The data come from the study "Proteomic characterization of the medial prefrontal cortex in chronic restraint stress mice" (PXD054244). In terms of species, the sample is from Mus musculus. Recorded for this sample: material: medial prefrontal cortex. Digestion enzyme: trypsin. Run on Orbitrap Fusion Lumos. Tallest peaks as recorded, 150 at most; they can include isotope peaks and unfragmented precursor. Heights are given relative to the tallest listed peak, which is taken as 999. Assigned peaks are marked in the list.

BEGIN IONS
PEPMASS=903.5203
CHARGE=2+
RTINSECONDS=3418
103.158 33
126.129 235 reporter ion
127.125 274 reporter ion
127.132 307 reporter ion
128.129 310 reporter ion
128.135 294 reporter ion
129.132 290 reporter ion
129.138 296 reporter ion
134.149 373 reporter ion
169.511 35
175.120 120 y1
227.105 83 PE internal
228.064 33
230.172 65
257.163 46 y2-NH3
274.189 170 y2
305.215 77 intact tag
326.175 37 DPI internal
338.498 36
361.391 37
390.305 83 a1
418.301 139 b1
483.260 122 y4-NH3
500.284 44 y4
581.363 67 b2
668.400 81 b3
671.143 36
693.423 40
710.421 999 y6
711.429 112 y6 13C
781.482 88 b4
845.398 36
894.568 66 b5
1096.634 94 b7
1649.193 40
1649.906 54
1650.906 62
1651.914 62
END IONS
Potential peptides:
1. [TMTpro]-LYSLLSDPIPEVR - 99%
Elemental formula: C77[13C]7H137N17[15N]2O24; Theoretical neutral mass: 1805.0259 Da; Bonds covered: 9 of 12; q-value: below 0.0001; Source protein: Regulatory-associated protein of mTOR (Rptor, Q8K4Q0); Location: 604-616; Organism: Mus musculus; Neutral mass: 1805.026 Da; Order taken from the database: S6-D7, P8-I9, P10-E11